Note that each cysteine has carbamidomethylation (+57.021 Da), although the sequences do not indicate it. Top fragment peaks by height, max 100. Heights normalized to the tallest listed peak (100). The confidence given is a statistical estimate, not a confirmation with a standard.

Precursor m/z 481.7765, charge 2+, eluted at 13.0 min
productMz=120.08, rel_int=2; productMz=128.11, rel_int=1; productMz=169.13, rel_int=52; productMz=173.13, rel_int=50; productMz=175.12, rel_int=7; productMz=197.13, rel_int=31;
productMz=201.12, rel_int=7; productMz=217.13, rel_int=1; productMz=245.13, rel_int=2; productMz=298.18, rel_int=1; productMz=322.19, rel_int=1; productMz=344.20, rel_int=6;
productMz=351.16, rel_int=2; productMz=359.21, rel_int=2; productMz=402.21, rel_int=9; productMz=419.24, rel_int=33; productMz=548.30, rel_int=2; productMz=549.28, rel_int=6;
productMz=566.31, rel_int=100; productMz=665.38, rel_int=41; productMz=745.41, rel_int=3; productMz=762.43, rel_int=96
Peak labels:
y1 +R: 175.12
y2 +F: 322.19
y3 +P: 419.24
y4 +F: 566.31
y5 +V: 665.38
y6 +P: 762.43
b2 +SL: 201.12
b3 +P: 298.18
y3-NH3: 402.21
y4-H2O: 548.30
y4-NH3: 549.28
y6-NH3: 745.41
a2: 173.13
internal PV-CO: 169.13
internal PV: 197.13
internal FP-CO: 217.13
internal FP: 245.13
internal PVF: 344.20
imm(F): 120.08
Peptide: SLPVFPFR (prob. 0.99)
Modifications: none
Backbone bonds with an ion: 6 of 7
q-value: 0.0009
Order not shown by the fragments: S1-L2

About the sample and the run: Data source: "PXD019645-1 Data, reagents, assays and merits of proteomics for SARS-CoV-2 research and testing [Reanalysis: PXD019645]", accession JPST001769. The protease here was trypsin. Run on Orbitrap Fusion Lumos.